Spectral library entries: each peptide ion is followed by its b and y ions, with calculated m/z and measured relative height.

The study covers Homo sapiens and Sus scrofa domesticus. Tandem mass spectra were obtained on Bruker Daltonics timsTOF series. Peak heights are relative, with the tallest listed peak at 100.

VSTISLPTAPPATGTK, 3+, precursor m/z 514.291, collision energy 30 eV
305.182/40% "y3"
336.190/99% "y7++"
406.230/42% "y4"
470.759/74% "y10++"
477.267/33% "y5"
488.271/51% "b5"
574.320/59% "y6"
601.356/47% "b6"
671.372/100% "y7"
742.409/41% "y8"
843.457/39% "y9"
940.510/23% "y10"
1053.594/12% "y11"
1140.626/22% "y12"

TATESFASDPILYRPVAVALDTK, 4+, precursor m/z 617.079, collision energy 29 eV
248.160/43% "y2"
363.187/26% "y3"
490.214/61% "b5"
535.322/100% "y10++"
547.309/41% "y5"
616.854/50% "y11++"
637.283/41% "b6"
646.377/82% "y6"
673.396/47% "y12++"
708.320/46% "b7"
729.938/37% "y13++"
778.464/96% "y14++"
795.352/49% "b8"
879.493/52% "y16++"
910.379/37% "b9"
915.012/45% "y17++"
988.546/35% "y18++"
1007.432/6% "b10"
1032.062/34% "y19++"
1096.583/44% "y20++"
1120.516/6% "b11"
1458.868/6% "y13"
1670.948/6% "y15"

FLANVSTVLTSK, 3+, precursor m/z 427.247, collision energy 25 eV
224.642/79% "y4++"
261.160/62% "b2"
332.197/71% "b3"
335.193/100% "y3"
446.240/75% "b4"
448.277/66% "y4"
545.308/42% "b5"
547.345/92% "y5"
632.340/44% "b6"
648.393/33% "y6"
735.425/8% "y7"
1019.573/17% "y10"

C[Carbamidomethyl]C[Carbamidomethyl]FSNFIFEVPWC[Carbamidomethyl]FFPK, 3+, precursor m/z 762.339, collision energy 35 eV
391.234/56% "y3"
468.137/54% "b3"
491.236/45% "y7++"
538.302/66% "y4"
555.169/52% "b4"
669.212/79% "b5"
678.826/49% "y10++"
698.333/57% "y5"
816.280/75% "b6"
884.412/100% "y6"
929.364/20% "b7"
981.465/54% "y7"
1076.433/22% "b8"
1080.534/30% "y8"
1205.475/31% "b9"
1304.544/17% "b10"
1356.645/45% "y10"

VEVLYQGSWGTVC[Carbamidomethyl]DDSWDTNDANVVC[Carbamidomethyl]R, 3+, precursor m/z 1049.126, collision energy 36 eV
229.118/100% "b2"
335.150/48% "y2"
434.218/49% "y3"
441.271/48% "b4"
582.259/61% "y10++"
604.334/40% "b5"
647.329/25% "y5"
718.815/58% "y12++"
732.393/66% "b6"
789.414/15% "b7"
833.393/50% "y7"
876.446/34% "b8"
913.857/39% "y15++"
947.436/61% "y8"
1048.484/47% "y9"
1119.547/34% "b10"
1135.465/48% "y19++"
1163.511/7% "y10"
1178.981/58% "y20++"
1353.053/50% "y23++"

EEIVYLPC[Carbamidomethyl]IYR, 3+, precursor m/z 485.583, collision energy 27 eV
306.152/100% "y4++"
372.177/67% "b3"
451.266/54% "y3"
471.245/75% "b4"
611.297/64% "y4"
634.308/72% "b5"
708.350/81% "y5"
821.434/14% "y6"

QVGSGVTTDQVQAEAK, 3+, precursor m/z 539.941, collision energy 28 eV
218.150/75% "y2"
228.134/36% "b2"
285.156/85% "b3"
372.188/57% "b4"
418.230/100% "y4"
429.209/66% "b5"
495.249/64% "y9++"
528.278/33% "b6"
546.288/75% "y5"
629.325/53% "b7"
645.357/57% "y6"
773.415/42% "y7"
845.400/48% "b9"
888.442/54% "y8"
973.458/55% "b10"
989.490/44% "y9"
1072.527/60% "b11"
1090.537/38% "y10"

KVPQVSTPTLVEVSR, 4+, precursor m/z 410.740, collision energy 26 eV
262.151/40% "y2"
295.169/100% "y5++"
325.223/68% "b3"
361.219/41% "y3"
450.761/40% "y8++"
453.282/72% "b4"
490.262/69% "y4"
552.350/57% "b5"
589.330/73% "y5"
702.414/45% "y6"
740.430/47% "b7"
803.462/9% "y7"
900.515/54% "y8"
938.531/18% "b9"

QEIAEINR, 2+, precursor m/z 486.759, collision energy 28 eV
258.108/34% "b2"
289.162/34% "y2"
371.193/26% "b3"
402.246/71% "y3"
531.289/43% "y4"
602.326/92% "y5"
715.410/100% "y6"
844.452/41% "y7"

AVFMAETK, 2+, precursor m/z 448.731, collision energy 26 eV
248.160/45% "y2"
318.181/60% "b3"
377.203/9% "y3"
448.240/54% "y4"
579.281/51% "y5"
726.349/100% "y6"

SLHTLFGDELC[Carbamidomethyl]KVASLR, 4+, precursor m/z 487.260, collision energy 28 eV
288.203/14% "y2"
337.221/62% "y6++"
338.182/53% "b3"
375.235/46% "y3"
417.237/16% "y7++"
439.230/68% "b4"
446.272/100% "y4"
473.779/38% "y8++"
500.740/34% "b9++"
538.300/47% "y9++"
545.341/58% "y5"
552.314/24% "b5"
595.814/66% "y10++"
624.324/59% "y11++"
673.436/57% "y6"
697.858/71% "y12++"
833.466/38% "y7"
871.431/16% "b8"
946.550/16% "y8"
1000.473/38% "b9"
1394.710/28% "y12"

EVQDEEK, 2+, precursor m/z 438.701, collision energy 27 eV
229.118/61% "b2"
276.155/82% "y2"
405.198/39% "y3"
472.204/81% "b4"
520.225/100% "y4"
648.284/65% "y5"
747.352/55% "y6"

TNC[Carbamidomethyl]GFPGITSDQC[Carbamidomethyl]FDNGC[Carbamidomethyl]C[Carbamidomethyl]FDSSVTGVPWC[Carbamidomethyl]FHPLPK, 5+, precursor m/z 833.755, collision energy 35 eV
357.250/9% "y3"
376.129/100% "b3"
433.150/41% "b4"
454.302/44% "y4"
580.218/56% "b5"
591.300/76% "y9++"
591.361/32% "y5"
669.345/71% "y11++"
719.869/40% "y12++"
734.293/50% "b7"
812.919/62% "y14++"
847.377/69% "b8"
856.435/63% "y15++"
898.460/39% "y7"
913.948/51% "y16++"
948.424/44% "b9"
1084.540/29% "y8"
1181.592/18% "y9"
1438.730/21% "y12"